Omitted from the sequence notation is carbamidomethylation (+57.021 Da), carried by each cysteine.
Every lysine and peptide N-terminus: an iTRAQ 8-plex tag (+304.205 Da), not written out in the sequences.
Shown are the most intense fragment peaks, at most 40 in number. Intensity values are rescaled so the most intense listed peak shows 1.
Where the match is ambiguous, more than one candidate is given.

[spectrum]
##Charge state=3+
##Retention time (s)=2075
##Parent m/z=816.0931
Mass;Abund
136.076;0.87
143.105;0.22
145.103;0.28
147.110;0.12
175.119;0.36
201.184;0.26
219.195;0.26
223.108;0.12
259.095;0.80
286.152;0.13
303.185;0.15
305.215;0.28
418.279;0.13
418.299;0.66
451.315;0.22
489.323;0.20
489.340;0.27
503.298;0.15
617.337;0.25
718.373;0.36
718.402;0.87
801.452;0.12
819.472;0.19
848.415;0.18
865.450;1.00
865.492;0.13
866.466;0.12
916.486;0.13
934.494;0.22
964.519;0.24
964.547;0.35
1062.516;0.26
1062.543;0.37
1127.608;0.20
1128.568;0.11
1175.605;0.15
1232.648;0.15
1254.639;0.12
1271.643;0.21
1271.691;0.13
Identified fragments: 175.119: y1 +R, 503.298: y4 +SIQ, 617.337: y5 +N, 718.373: y6 +T, 865.450: y7 +F, 964.519: y8 +V, 1271.643: y11 +GSY, 418.299: b1 +I, 489.340: b2 +A, 718.402: b4 +ND, 934.494: b6 +TN(+0.98), 1062.543: b8 +AG, 1175.605: b9 +L, 1232.648: b10 +G, 286.152: y2-NH3, 848.415: y7-NH3, 801.452: b5-H2O, 136.076: imm Y, 305.215: tag ion
Peptide call: IANDTN(+0.98)AGLGSYVFTNSIQR
Probability: 98%
Modified residues: deamidation on N6 | Formula: C99[13C]7H168N29[15N]O36 | Theoretical neutral mass: 2445.2443 Da | Share of listed intensity explained: 60% | Source protein: Succinate-semialdehyde dehydrogenase (Ahy_A07g035935, A0A445CEU3) | Protein positions: 459-478 | Residues whose order the peaks leave open: N3-D4, T5-N6, A7-G8, S11-Y12, S17-Q19

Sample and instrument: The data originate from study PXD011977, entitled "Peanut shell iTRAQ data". The sample is from Arachis hypogaea. Recorded for this sample: run type: fraction series; material: shell; extract: high-pH reversed-phase peptide fraction; itraq channels: mixed treatment conditions. Proteins were subjected to digestion with trypsin. The mass spectrometer used for acquisition was TripleTOF 5600.